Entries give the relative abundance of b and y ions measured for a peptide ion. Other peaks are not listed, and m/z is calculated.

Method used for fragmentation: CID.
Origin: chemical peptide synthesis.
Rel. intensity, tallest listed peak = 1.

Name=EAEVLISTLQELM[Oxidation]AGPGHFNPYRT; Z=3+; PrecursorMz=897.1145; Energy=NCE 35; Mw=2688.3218
> '867.407' '1.000' [y15++]
> '974.473' '0.853' [y17++]
> '923.949' '0.770' [y16++]
> '843.446' '0.554' [b8]
> '803.378' '0.519' [y14++]
> '655.366' '0.481' [b6]
> '738.856' '0.368' [y13++]
> '542.282' '0.357' [b5]
> '682.314' '0.328' [y12++]
> '573.278' '0.317' [y10++]
> '1245.128' '0.242' [y22++]
> '544.767' '0.237' [y9++]
> '742.398' '0.207' [b7]
> '956.530' '0.191' [b9]
> '608.797' '0.190' [y11++]
> '429.198' '0.173' [b4]
> '797.394' '0.156' [y6]
> '536.283' '0.137' [y4]
> '650.326' '0.133' [y5]
> '1020.509' '0.118' [b19++]
> '1077.530' '0.112' [b20++]
> '1216.586' '0.105' [y11]
> '330.130' '0.095' [b3]
> '1213.631' '0.094' [b11]
> '1126.057' '0.091' [b21++]
> '1088.527' '0.087' [y9]
> '1084.589' '0.086' [b10]
> '1207.589' '0.075' [b22++]
> '1145.549' '0.074' [y10]
> '496.241' '0.071' [y8++]
> '399.201' '0.069' [y6++]
> '946.975' '0.066' [b18++]
> '991.474' '0.065' [y8]
> '439.230' '0.048' [y3]
> '1544.788' '0.045' [b14]
> '1326.715' '0.044' [b12]
> '1473.750' '0.041' [b13]
> '1280.647' '0.038' [y23++]
> '276.167' '0.036' [y2]
> '467.730' '0.036' [y7++]
> '1363.621' '0.035' [y12]
> '1285.639' '0.028' [b23++]
> '934.453' '0.024' [y7]
> '1476.705' '0.020' [y13]
> '1601.809' '0.014' [b15]
> '1698.862' '0.003' [b16]

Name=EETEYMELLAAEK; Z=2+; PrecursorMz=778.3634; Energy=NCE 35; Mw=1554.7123
> '904.481' '1.000' [y8]
> '1067.544' '0.794' [y9]
> '418.230' '0.746' [y4]
> '531.314' '0.453' [y5]
> '644.398' '0.438' [y6]
> '347.193' '0.309' [y3]
> '1297.634' '0.234' [y11]
> '1138.497' '0.211' [b9]
> '1209.534' '0.128' [b10]
> '1196.587' '0.127' [y10]
> '1025.413' '0.113' [b8]
> '276.155' '0.085' [y2]
> '652.246' '0.083' [b5]
> '649.321' '0.068' [y11++]
> '912.329' '0.058' [b7]
> '489.183' '0.056' [b4]
> '1409.614' '0.053' [b12]
> '1280.572' '0.052' [b11]
> '259.092' '0.049' [b2]
> '773.440' '0.030' [y7]
> '360.140' '0.022' [b3]
> '452.744' '0.009' [y8++]
> '534.276' '0.008' [y9++]
> '783.287' '0.005' [b6]
> '387.224' '0.003' [y7++]

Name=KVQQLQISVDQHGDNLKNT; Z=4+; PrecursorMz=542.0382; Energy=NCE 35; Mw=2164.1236
> '720.857' '1.000' [y13++]
> '664.315' '0.710' [y12++]
> '480.907' '0.285' [y13+++]
> '363.219' '0.276' [b6++]
> '725.430' '0.253' [b6]
> '620.799' '0.218' [y11++]
> '571.265' '0.202' [y10++]
> '443.213' '0.193' [y12+++]
> '419.761' '0.153' [b7++]
> '484.288' '0.152' [b4]
> '784.887' '0.149' [y14++]
> '523.594' '0.143' [y14+++]
> '463.277' '0.139' [b8++]
> '597.372' '0.131' [b5]
> '603.974' '0.099' [y16+++]
> '513.752' '0.095' [y9++]
> '561.288' '0.071' [y15+++]
> '299.190' '0.070' [b5++]
> '356.229' '0.061' [b3]
> '838.515' '0.059' [b7]
> '512.811' '0.051' [b9++]
> '526.274' '0.049' [b14+++]
> '475.287' '0.042' [y4]
> '414.202' '0.034' [y11+++]
> '468.925' '0.031' [b12+++]
> '679.684' '0.031' [y18+++]
> '449.723' '0.029' [y8++]
> '634.354' '0.028' [b11++]
> '570.325' '0.021' [b10++]
> '564.288' '0.019' [b15+++]
> '228.171' '0.018' [b2]
> '898.438' '0.017' [y8]
> '362.203' '0.015' [y3]
> '589.330' '0.013' [y5]
> '644.681' '0.012' [b17+++]
> '841.429' '0.011' [y15++]
> '300.151' '0.009' [y8+++]
> '925.547' '0.008' [b8]
> '704.357' '0.008' [y6]
> '902.471' '0.008' [b16++]
> '381.179' '0.007' [y10+++]
> '381.193' '0.007' [y7++]
> '702.883' '0.006' [b12++]
> '761.379' '0.006' [y7]
> '234.108' '0.005' [y2]
> '295.169' '0.003' [y5++]
> '845.929' '0.003' [b15++]
> '966.518' '0.003' [b17++]
> '238.147' '0.002' [y4++]
> '905.458' '0.002' [y16++]
> '969.487' '0.001' [y17++]
> '178.618' '0.001' [b3++]
> '1141.523' '0.001' [y10]
> '1024.615' '0.001' [b9]
> '1026.496' '0.001' [y9]
> '1139.642' '0.001' [b10]

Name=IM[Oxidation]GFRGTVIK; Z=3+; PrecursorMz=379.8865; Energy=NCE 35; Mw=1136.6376
> '439.266' '1.000' [y8++]
> '439.731' '1.000' [b8++]
> '512.784' '0.536' [y9++]
> '180.136' '0.153' [y3++]
> '261.127' '0.061' [b2]
> '878.455' '0.051' [b8]
> '147.113' '0.031' [y1]
> '496.273' '0.021' [b9++]
> '460.313' '0.015' [y4]
> '337.221' '0.013' [y6++]
> '311.163' '0.013' [b5++]
> '517.334' '0.012' [y5]
> '465.217' '0.011' [b4]
> '410.756' '0.010' [y7++]
> '260.197' '0.010' [y2]
> '390.197' '0.005' [b7++]
> '339.673' '0.004' [b6++]
> '779.387' '0.004' [b7]
> '318.148' '0.003' [b3]
> '621.318' '0.001' [b5]
> '230.660' '0.001' [y4++]
> '673.436' '0.001' [y6]
> '259.171' '0.001' [y5++]
> '678.339' '0.001' [b6]
> '877.525' '0.001' [y8]
> '820.504' '0.001' [y7]

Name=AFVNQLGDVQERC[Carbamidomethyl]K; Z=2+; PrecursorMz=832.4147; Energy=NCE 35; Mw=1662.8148
> '991.463' '1.000' [y8]
> '819.414' '0.738' [y6]
> '1104.547' '0.464' [y9]
> '723.362' '0.423' [y12++]
> '673.367' '0.301' [b6]
> '673.828' '0.301' [y11++]
> '720.346' '0.267' [y5]
> '463.245' '0.171' [y3]
> '934.441' '0.169' [y7]
> '592.287' '0.165' [y4]
> '1346.648' '0.146' [y11]
> '796.896' '0.099' [y13++]
> '560.283' '0.091' [b5]
> '1232.605' '0.088' [y10]
> '845.415' '0.079' [b8]
> '1357.686' '0.072' [b12]
> '1201.585' '0.049' [b11]
> '616.806' '0.045' [y10++]
> '944.484' '0.045' [b9]
> '318.181' '0.039' [b3]
> '432.224' '0.038' [b4]
> '307.143' '0.037' [y2]
> '1445.717' '0.029' [y12]
> '1072.542' '0.026' [b10]
> '1517.717' '0.024' [b13]
> '759.362' '0.023' [b13++]
> '730.388' '0.022' [b7]
> '552.777' '0.019' [y9++]
> '679.347' '0.015' [b12++]
> '496.235' '0.014' [y8++]

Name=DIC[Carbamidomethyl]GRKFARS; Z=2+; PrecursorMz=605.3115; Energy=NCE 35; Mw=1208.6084
> '552.790' '1.000' [b9++]
> '981.505' '0.419' [y8]
> '764.453' '0.242' [y6]
> '491.256' '0.193' [y8++]
> '547.798' '0.141' [y9++]
> '229.118' '0.134' [b2]
> '446.170' '0.111' [b4]
> '730.366' '0.090' [b6]
> '480.257' '0.080' [y4]
> '333.188' '0.073' [y3]
> '439.221' '0.066' [b7++]
> '948.472' '0.054' [b8]
> '877.435' '0.050' [b7]
> '411.241' '0.042' [y7++]
> '1104.573' '0.040' [b9]
> '821.474' '0.037' [y7]
> '262.151' '0.032' [y2]
> '389.149' '0.021' [b3]
> '1094.589' '0.015' [y9]
> '608.352' '0.006' [y5]
> '602.271' '0.001' [b5]

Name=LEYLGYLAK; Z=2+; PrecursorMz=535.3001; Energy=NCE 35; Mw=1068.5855
> '827.466' '1.000' [y7]
> '551.319' '0.462' [y5]
> '243.134' '0.392' [b2]
> '664.403' '0.223' [y6]
> '406.197' '0.200' [b3]
> '519.281' '0.161' [b4]
> '494.297' '0.059' [y4]
> '414.237' '0.048' [y7++]
> '956.509' '0.045' [y8]
> '852.450' '0.044' [b7]
> '923.487' '0.039' [b8]
> '331.234' '0.038' [y3]
> '739.366' '0.029' [b6]
> '218.150' '0.029' [y2]
> '576.303' '0.027' [b5]
> '478.758' '0.015' [y8++]
> '276.163' '0.003' [y5++]

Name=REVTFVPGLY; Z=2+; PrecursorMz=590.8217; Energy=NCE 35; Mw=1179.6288
> '732.404' '1.000' [b6]
> '449.239' '0.985' [y4]
> '500.285' '0.504' [b9++]
> '999.562' '0.088' [b9]
> '486.267' '0.071' [b4]
> '633.336' '0.058' [b5]
> '548.308' '0.049' [y5]
> '886.478' '0.044' [b8]
> '443.743' '0.028' [b8++]
> '182.081' '0.026' [y1]
> '295.165' '0.012' [y2]
> '796.424' '0.011' [y7]
> '385.219' '0.007' [b3]
> '366.706' '0.006' [b6++]
> '415.232' '0.004' [b7++]
> '695.376' '0.003' [y6]
> '352.187' '0.003' [y3]
> '829.457' '0.001' [b7]
> '286.151' '0.001' [b2]

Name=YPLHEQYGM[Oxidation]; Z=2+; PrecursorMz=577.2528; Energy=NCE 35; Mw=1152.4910
> '931.431' '1.000' [b7]
> '768.367' '0.959' [b6]
> '988.452' '0.923' [b8]
> '386.138' '0.713' [y3]
> '511.266' '0.526' [b4]
> '223.075' '0.515' [y2]
> '495.721' '0.446' [y8++]
> '640.309' '0.261' [b5]
> '514.197' '0.182' [y4]
> '780.298' '0.146' [y6]
> '166.053' '0.145' [y1]
> '494.730' '0.143' [b8++]
> '893.382' '0.137' [y7]
> '990.435' '0.091' [y8]
> '261.123' '0.083' [b2]
> '643.239' '0.070' [y5]
> '374.207' '0.053' [b3]
> '466.219' '0.035' [b7++]
> '447.195' '0.014' [y7++]
> '390.653' '0.009' [y6++]
> '256.137' '0.003' [b4++]

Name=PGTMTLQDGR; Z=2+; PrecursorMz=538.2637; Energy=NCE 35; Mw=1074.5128
> '844.387' '1.000' [b8]
> '232.140' '0.876' [y2]
> '689.358' '0.854' [y6]
> '475.226' '0.579' [y4]
> '921.446' '0.521' [y8]
> '588.310' '0.521' [y5]
> '820.398' '0.335' [y7]
> '978.467' '0.265' [y9]
> '256.129' '0.251' [b3]
> '601.301' '0.191' [b6]
> '387.170' '0.189' [b4]
> '347.167' '0.188' [y3]
> '489.737' '0.183' [y9++]
> '488.217' '0.179' [b5]
> '729.360' '0.133' [b7]
> '175.119' '0.115' [y1]
> '461.227' '0.087' [y8++]
> '901.408' '0.074' [b9]
> '410.703' '0.049' [y7++]
> '155.081' '0.046' [b2]
> '345.182' '0.025' [y6++]

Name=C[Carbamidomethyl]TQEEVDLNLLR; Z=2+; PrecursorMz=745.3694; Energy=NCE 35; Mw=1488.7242
> '842.509' '1.000' [y7]
> '628.414' '0.933' [y5]
> '971.552' '0.777' [y8]
> '515.330' '0.774' [y4]
> '1100.595' '0.583' [y9]
> '648.229' '0.379' [b5]
> '1228.653' '0.335' [y10]
> '401.287' '0.294' [y3]
> '975.409' '0.260' [b8]
> '519.187' '0.249' [b4]
> '288.203' '0.211' [y2]
> '862.325' '0.193' [b7]
> '390.144' '0.156' [b3]
> '372.224' '0.142' [y6++]
> '614.830' '0.128' [y10++]
> '1202.536' '0.121' [b10]
> '1315.620' '0.118' [b11]
> '262.086' '0.114' [b2]
> '1089.452' '0.092' [b9]
> '665.354' '0.059' [y11++]
> '486.280' '0.020' [y8++]
> '1329.701' '0.015' [y11]
> '747.298' '0.005' [b6]
> '743.441' '0.003' [y6]

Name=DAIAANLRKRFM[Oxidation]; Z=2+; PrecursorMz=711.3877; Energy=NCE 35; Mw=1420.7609
> '653.874' '1.000' [y11++]
> '628.865' '0.268' [b11++]
> '555.331' '0.185' [b10++]
> '669.357' '0.084' [b7]
> '597.318' '0.075' [y4]
> '825.458' '0.065' [b8]
> '953.553' '0.043' [b9]
> '561.814' '0.036' [y9++]
> '300.155' '0.033' [b3]
> '526.295' '0.029' [y8++]
> '980.546' '0.024' [y7]
> '618.356' '0.024' [y10++]
> '1256.722' '0.023' [b11]
> '753.419' '0.022' [y5]
> '442.230' '0.021' [b5]
> '371.193' '0.019' [b4]
> '469.223' '0.019' [y3]
> '313.122' '0.017' [y2]
> '556.273' '0.017' [b6]
> '477.280' '0.009' [b9++]
> '1122.620' '0.006' [y9]
> '1109.654' '0.006' [b10]
> '413.233' '0.006' [b8++]
> '866.503' '0.006' [y6]
> '1051.583' '0.006' [y8]
> '1235.704' '0.001' [y10]

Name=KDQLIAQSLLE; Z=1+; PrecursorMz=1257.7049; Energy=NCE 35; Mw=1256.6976
> '1110.652' '1.000' [b10]
> '997.568' '0.523' [b9]
> '797.452' '0.159' [b7]
> '598.356' '0.126' [b5]
> '884.484' '0.121' [b8]
> '669.393' '0.098' [b6]
> '1014.583' '0.028' [y9]
> '485.272' '0.016' [b4]
> '886.524' '0.014' [y8]
> '773.440' '0.012' [y7]
> '660.356' '0.008' [y6]
> '589.319' '0.006' [y5]
> '1129.610' '0.005' [y10]
> '372.188' '0.003' [b3]
> '461.261' '0.001' [y4]
> '374.229' '0.001' [y3]